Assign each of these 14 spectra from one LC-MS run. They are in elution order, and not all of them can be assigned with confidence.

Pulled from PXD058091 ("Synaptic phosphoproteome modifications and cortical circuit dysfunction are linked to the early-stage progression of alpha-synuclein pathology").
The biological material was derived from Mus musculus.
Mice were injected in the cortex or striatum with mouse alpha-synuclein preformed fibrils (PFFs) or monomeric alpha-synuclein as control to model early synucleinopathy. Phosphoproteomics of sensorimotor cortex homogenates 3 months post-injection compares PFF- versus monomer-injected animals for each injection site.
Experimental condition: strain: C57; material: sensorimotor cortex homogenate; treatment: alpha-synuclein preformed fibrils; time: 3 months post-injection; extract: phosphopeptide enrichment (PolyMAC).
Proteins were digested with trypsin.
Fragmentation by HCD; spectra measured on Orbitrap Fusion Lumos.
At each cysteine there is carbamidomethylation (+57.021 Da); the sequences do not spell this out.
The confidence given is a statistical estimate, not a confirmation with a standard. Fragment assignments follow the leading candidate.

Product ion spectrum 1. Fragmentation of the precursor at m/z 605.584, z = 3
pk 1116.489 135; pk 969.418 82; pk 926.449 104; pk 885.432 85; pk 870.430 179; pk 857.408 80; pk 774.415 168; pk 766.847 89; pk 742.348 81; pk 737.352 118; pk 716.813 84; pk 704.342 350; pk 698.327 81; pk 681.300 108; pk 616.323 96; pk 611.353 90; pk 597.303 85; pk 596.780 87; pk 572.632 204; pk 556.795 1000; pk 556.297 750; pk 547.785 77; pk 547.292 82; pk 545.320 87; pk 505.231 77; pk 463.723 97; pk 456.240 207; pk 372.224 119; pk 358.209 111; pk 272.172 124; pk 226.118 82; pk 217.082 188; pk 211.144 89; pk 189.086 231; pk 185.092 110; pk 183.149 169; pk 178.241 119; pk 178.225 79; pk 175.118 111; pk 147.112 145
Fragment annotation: y(1) +K = 147.112, y(3) +PN = 358.209, y(7) = 857.408, b(2) +SE = 217.082, y(6)-H2O = 742.348, y(8)-H3PO4 = 926.449, y(8)-H3PO4^2+ = 463.723, a(2) = 189.086
Possible identities:
* SETSSNPSS(+79.97)PEICPNK with an M+1 precursor (0.35)

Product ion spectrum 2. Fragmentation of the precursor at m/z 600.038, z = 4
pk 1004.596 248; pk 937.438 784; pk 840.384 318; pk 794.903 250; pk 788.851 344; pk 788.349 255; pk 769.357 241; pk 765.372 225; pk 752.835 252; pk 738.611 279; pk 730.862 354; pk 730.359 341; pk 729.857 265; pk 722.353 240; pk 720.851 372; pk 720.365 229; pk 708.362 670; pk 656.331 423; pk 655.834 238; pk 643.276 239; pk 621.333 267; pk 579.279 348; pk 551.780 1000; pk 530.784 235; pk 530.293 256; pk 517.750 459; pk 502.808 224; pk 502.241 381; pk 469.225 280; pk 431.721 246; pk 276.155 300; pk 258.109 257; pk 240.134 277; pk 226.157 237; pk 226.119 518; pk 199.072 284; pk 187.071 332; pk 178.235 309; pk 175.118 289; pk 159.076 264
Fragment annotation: y(1) +R = 175.118, y(6) = 621.333, y(7) +S = 708.362, b(2) +KP = 226.157, b(13)^2+ = 752.835, b(14)^2+ +A = 788.349, b(14)^2+ iso1 = 788.851
Possible identities:
* KPLST(+79.97)PGFHNSEEAISSSGSKR with an M+1 precursor (0.45)
* KPLS(+79.97)TPGFHNSEEAISSSGSKR with an M+1 precursor (0.20)
* KPLSTPGFHNS(+79.97)EEAISSSGSKR with an M+1 precursor (0.15)
The fragments leave the site open.

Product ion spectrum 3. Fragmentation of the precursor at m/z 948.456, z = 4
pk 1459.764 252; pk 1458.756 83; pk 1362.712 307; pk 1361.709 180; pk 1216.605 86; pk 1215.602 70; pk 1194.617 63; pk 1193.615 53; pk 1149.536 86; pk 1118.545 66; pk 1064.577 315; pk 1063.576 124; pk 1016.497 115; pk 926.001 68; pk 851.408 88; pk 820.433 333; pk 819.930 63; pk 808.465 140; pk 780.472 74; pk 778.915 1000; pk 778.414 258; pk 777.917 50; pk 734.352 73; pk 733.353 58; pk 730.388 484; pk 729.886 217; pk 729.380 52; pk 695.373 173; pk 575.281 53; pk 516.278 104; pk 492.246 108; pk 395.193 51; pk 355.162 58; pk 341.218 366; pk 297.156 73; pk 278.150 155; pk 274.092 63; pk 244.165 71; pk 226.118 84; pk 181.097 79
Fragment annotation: no assignments
Possible identities: unknown

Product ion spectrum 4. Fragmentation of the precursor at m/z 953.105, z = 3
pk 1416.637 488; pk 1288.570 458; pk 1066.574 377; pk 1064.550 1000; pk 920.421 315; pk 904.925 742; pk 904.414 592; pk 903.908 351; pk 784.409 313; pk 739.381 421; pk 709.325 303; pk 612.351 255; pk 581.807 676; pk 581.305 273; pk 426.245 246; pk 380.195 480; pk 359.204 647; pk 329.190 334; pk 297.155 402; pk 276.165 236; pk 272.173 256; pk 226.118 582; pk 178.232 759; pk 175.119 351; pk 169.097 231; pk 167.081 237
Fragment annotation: y(1) +R = 175.119, y(3) +PG = 329.190, y(4) +P = 426.245, y(8) = 739.381, y(11) +PVE = 1064.550, y(12)^2+ +P = 581.305, b(3) +ELH = 380.195, y(12)^2+ iso1 = 581.807
Possible identities:
* ELHYGREESGEQLS(+79.97)PPVEAGQGPPGR with an M+1 precursor (0.80)
* ELHYGREES(+79.97)GEQLSPPVEAGQGPPGR with an M+1 precursor (0.10)
The fragments leave the site open.

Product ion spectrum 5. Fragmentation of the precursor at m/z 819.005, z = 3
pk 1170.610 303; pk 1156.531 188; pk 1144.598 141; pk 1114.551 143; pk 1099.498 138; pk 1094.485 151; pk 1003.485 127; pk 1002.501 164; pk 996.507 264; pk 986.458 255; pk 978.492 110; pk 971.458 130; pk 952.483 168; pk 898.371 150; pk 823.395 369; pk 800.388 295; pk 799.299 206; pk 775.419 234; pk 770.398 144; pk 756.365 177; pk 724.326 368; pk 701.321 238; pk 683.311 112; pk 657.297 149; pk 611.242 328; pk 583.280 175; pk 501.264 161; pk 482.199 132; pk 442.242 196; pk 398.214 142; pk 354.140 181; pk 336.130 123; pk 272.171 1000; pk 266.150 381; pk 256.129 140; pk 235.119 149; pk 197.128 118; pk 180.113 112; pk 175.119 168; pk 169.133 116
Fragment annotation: y(1) +R = 175.119, y(2) +P = 272.171, y(7) = 799.299, y(8) +V = 898.371, y(10) +PV = 1094.485, b(3) +TDH = 354.140, b(5) +GA = 482.199, b(6) +E = 611.242, b(7) +I = 724.326, b(8) +V = 823.395, y(4)-H3PO4 = 442.242, y(7)-H3PO4 = 701.321, y(8)-H3PO4 = 800.388, y(10)-H3PO4 = 996.507, b(3)-H2O = 336.130, internal PV-CO = 169.133, internal PV = 197.128
Possible identities:
* TDHGAEIVY(+79.97)KS(+79.97)PVVSGDTS(+79.97)PR (0.90)

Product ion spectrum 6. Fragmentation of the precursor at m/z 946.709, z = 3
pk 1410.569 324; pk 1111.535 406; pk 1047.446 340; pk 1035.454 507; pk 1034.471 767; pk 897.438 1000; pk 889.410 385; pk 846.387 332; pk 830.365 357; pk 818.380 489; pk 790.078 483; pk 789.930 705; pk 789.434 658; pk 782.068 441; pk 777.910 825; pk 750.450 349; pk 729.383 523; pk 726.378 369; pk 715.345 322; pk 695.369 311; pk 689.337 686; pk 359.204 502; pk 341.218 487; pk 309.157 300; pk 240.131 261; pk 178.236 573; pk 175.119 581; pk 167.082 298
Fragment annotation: y(1) +R = 175.119, y(5) = 689.337, y(6) +E = 818.380, b(6) = 715.345, b(7) +D = 830.365
Possible identities:
* AERETQDSGS(+79.97)GNDDGGFSEEWEAQR with an M+1 precursor (0.45)
* AERETQDS(+79.97)GSGNDDGGFSEEWEAQR with an M+1 precursor (0.40)
The fragments leave the site open.

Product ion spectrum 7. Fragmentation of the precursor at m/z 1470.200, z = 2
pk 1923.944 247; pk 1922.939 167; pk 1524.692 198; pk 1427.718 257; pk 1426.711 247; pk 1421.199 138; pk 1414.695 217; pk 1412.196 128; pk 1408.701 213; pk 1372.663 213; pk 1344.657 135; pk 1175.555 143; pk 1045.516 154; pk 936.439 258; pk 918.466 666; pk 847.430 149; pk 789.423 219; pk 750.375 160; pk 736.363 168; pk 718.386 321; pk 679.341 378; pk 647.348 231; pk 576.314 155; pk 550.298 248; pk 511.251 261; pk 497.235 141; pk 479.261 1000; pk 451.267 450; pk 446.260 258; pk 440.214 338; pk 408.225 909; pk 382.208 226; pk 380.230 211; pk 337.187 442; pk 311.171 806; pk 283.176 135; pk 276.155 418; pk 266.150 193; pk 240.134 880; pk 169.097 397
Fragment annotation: y(2) +KE = 276.155, y(4) +AV = 446.260, y(15) = 1524.692, b(2) +AP = 169.097, b(3) +A = 240.134, b(4) +P = 337.187, b(5) +A = 408.225, b(6) +A = 479.261, b(7) +P = 576.314, b(8) +A = 647.348, b(9) +A = 718.386, b(10) +A = 789.423, b(11) +E = 918.466, b(16) = 1414.695, y(10)-H3PO4 = 1045.516, y(15)-H3PO4 = 1426.711, y(20)-H3PO4 = 1922.939, a(5) = 380.230, a(6) = 451.267, internal PAP = 266.150, internal APAA = 311.171, internal PAAAA = 382.208, internal PAAAE = 440.214, internal PQAEA = 497.235, y(15)-H3PO4 iso1 = 1427.718, y(20)-H3PO4 iso1 = 1923.944
Possible identities:
* APAPAAPAAAEPQAEAPAAAASSEQS(+79.97)VAVKE with an M+1 precursor (0.80)
* APAPAAPAAAEPQAEAPAAAASS(+79.97)EQSVAVKE with an M+1 precursor (0.05)
The fragments leave the site open.

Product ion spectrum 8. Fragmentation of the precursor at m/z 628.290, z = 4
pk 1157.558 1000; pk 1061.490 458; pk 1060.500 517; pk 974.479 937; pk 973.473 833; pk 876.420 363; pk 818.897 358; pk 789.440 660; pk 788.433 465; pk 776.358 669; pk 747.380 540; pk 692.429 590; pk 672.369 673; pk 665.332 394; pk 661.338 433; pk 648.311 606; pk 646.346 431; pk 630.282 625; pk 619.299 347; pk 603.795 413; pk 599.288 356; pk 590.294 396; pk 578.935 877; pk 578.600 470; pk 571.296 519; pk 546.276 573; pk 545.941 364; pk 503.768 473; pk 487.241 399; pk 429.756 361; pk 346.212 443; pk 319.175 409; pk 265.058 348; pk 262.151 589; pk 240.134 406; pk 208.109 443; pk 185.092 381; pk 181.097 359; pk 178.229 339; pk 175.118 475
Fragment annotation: y(1) +R = 175.118, y(2) +S = 262.151, y(5) +WAE = 648.311, y(6) +V = 747.380, y(7) +E = 876.420, y(8) +P = 973.473, y(8)^2+ = 487.241, y(9) +S = 1060.500, y(10) +P = 1157.558, y(11)-NH3^2+ = 619.299, y(8) iso1 = 974.479
Possible identities:
* ECSLS(+79.97)PKSTSPPPSPEVWAESR with an M+2 precursor (0.40)
* ECSLSPKSTS(+79.97)PPPSPEVWAESR with an M+2 precursor (0.30)
* ECS(+79.97)LSPKSTSPPPSPEVWAESR with an M+2 precursor (0.05)
* ECSLSPKS(+79.97)TSPPPSPEVWAESR with an M+2 precursor (0.05)
The fragments leave the site open.

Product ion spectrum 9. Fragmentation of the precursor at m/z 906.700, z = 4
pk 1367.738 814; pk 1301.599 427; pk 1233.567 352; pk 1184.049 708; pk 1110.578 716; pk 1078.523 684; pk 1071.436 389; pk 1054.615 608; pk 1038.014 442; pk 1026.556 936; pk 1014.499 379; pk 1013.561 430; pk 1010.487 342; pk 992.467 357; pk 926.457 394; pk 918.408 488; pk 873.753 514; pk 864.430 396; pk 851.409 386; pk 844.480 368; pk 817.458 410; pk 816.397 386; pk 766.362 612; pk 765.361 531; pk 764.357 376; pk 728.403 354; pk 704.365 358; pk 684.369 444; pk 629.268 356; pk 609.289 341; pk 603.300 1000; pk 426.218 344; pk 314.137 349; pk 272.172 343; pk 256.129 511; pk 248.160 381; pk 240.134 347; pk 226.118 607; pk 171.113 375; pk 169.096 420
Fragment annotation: y(2) +TK = 248.160, y(5) +PEE = 603.300, y(7) +LK = 844.480, y(9) +PI = 1054.615, y(12) +PTD = 1367.738, y(12)^2+ = 684.369, b(8) = 851.409, b(8)^2+ = 426.218, b(12)^2+ = 629.268, b(10)-H2O = 1071.436
Possible identities:
* RHSGTSPQAS(+79.97)PALLTEEGSPTAPTDPILKPEETK with an M+1 precursor (0.40)
* RHSGTS(+79.97)PQASPALLTEEGSPTAPTDPILKPEETK with an M+1 precursor (0.15)
The fragments leave the site open.

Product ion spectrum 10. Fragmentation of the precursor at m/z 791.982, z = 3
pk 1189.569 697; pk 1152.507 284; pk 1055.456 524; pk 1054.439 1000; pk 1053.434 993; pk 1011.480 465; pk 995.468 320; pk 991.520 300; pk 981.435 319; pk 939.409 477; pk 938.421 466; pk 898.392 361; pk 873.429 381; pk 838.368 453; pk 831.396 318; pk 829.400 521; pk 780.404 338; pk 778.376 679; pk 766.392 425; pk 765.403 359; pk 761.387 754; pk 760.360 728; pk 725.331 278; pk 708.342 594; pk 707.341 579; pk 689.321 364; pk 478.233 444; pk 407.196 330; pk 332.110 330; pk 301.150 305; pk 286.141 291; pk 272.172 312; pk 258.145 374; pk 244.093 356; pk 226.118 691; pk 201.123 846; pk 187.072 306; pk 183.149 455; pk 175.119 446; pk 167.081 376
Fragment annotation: y(3) +MEK = 407.196, y(4) +A = 478.233, y(6) +TQ = 707.341, y(7) +A = 778.376, y(9) +DC = 1053.434, y(10) +V = 1152.507, b(2) +AD = 187.072, y(2)-H2O = 258.145, y(6)-H2O = 689.321, y(7)-H2O = 760.360, internal DAV = 286.141, internal ATQ = 301.150, internal SED = 332.110, y(9) iso1 = 1054.439
Possible identities:
* ADMSEDMQQDAVDCATQAMEK (0.90)

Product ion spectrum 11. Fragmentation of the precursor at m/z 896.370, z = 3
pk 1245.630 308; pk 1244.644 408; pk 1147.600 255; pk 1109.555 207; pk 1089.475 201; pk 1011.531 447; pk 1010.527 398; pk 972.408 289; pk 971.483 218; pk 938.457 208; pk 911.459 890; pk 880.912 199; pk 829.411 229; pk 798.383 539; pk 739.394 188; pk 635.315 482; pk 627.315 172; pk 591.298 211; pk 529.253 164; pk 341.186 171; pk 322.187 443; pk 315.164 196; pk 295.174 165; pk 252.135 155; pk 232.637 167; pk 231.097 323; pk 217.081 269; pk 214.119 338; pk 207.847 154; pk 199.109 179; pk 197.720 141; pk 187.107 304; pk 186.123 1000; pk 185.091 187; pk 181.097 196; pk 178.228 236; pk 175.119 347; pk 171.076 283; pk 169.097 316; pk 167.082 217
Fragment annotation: y(1) +R = 175.119, y(2) +F = 322.187, y(5) +SPE = 635.315, y(6) +Y = 798.383, y(7) +L = 911.459, y(8) +V = 1010.527, y(9) +H = 1147.600, y(10) +P = 1244.644, b(2) +NV = 214.119, b(3) +T = 315.164, a(2) = 186.123, internal SP-H2O = 167.082, internal SP = 185.091, internal TE = 231.097, y(8) iso1 = 1011.531
Possible identities:
* NVTES(+79.97)SSFS(+79.97)GGDNPHVLYSPEFR with an M+1 precursor (0.15)
* NVTES(+79.97)SS(+79.97)FSGGDNPHVLYSPEFR with an M+1 precursor (0.15)
* NVTESS(+79.97)SFS(+79.97)GGDNPHVLYSPEFR with an M+1 precursor (0.15)
* NVTESS(+79.97)S(+79.97)FSGGDNPHVLYSPEFR with an M+1 precursor (0.15)
The fragments leave the site open.

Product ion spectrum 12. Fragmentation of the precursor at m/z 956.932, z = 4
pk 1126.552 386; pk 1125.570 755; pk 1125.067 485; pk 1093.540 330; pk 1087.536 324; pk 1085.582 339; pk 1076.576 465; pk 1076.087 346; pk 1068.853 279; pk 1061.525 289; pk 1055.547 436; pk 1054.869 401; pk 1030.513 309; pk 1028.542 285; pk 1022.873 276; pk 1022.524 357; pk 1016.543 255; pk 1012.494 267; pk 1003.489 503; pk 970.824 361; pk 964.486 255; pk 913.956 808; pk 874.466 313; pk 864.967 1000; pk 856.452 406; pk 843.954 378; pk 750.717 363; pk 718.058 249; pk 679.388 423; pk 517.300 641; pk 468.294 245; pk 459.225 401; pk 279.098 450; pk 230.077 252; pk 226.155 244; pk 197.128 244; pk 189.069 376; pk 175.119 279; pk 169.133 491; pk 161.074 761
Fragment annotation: y(1) +R = 175.119, y(4) +PPV = 468.294, y(6) +PN = 679.388, y(9)^2+ +PTR = 517.300, y(17)^2+ = 913.956, b(2) +GM = 189.069, y(17)-H3PO4^2+ = 864.967, y(20)-H3PO4^2+ = 1012.494, y(22)-H3PO4^2+ = 1125.067, a(2) = 161.074, internal PVFD = 459.225, y(22)-H3PO4^2+ iso1 = 1125.570
Possible identities:
* GMYDGPVFDLTTT(+79.97)PKGGT(+79.97)PAGSTRGS(+79.97)PTRPNPPVR (0.25)
* GMYDGPVFDLT(+79.97)TTPKGGT(+79.97)PAGSTRGS(+79.97)PTRPNPPVR (0.10)
* GMYDGPVFDLTT(+79.97)TPKGGT(+79.97)PAGSTRGS(+79.97)PTRPNPPVR (0.05)
* GMYDGPVFDLTTT(+79.97)PKGGT(+79.97)PAGS(+79.97)TRGSPTRPNPPVR (0.05)
The fragments leave the site open.

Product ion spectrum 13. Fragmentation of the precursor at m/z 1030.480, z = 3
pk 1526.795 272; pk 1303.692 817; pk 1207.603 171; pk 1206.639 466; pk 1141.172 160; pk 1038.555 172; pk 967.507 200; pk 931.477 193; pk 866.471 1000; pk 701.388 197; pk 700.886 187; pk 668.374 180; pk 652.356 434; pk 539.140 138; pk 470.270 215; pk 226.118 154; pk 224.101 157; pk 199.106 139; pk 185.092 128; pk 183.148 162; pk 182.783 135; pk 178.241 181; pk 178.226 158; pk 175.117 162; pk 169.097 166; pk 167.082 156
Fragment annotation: y(1) +R = 175.117, y(4) +PPT = 470.270, y(6) +PT = 668.374, y(8) +PT = 866.471, y(9) +T = 967.507, y(10) +A = 1038.555, y(12) +PA = 1206.639, y(13) +P = 1303.692, y(13)^2+ = 652.356, y(14)^2+ +P = 700.886, y(16)-H3PO4 = 1526.795, internal PA = 169.097, internal TP = 199.106, y(14)^2+ iso1 = 701.388
Possible identities:
* GAFDMSGVGGSLAESVGS(+79.97)PPPAATPTPTPPTR (0.65)
* GAFDMS(+79.97)GVGGSLAESVGSPPPAATPTPTPPTR (0.10)
* GAFDMSGVGGSLAES(+79.97)VGSPPPAATPTPTPPTR (0.05)
* GAFDMSGVGGS(+79.97)LAESVGSPPPAATPTPTPPTR (0.05)
The fragments leave the site open.

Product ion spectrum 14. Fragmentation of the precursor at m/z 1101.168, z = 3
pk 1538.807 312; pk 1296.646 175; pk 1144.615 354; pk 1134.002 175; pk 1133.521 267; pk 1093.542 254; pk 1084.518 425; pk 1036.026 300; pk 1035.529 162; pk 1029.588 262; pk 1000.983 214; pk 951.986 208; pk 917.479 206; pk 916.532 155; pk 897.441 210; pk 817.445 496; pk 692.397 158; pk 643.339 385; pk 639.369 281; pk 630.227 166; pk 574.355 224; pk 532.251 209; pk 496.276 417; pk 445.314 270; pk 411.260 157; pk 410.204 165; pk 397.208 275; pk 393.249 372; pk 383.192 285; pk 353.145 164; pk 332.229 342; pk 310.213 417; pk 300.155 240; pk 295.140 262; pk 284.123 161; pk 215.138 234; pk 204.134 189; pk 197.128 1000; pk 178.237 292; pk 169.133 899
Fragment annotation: y(2) +GK = 204.134, y(3) +K = 332.229, y(4) +L = 445.314, y(5) +E = 574.355, y(7) +NE = 817.445, y(9) +LV = 1029.588, y(10) +D = 1144.615, b(3) +ADL = 300.155, b(4) +P = 397.208, b(5) +V = 496.276, y(14)-H3PO4 = 1538.807, b(7)-H2O = 692.397, internal DPA = 284.123, internal LPV = 310.213, internal PVIT = 411.260, internal PVITID = 639.369
Possible identities:
* ADLPVITIDPAS(+79.97)PQS(+79.97)PES(+79.97)VDLVNEELKGK (0.75)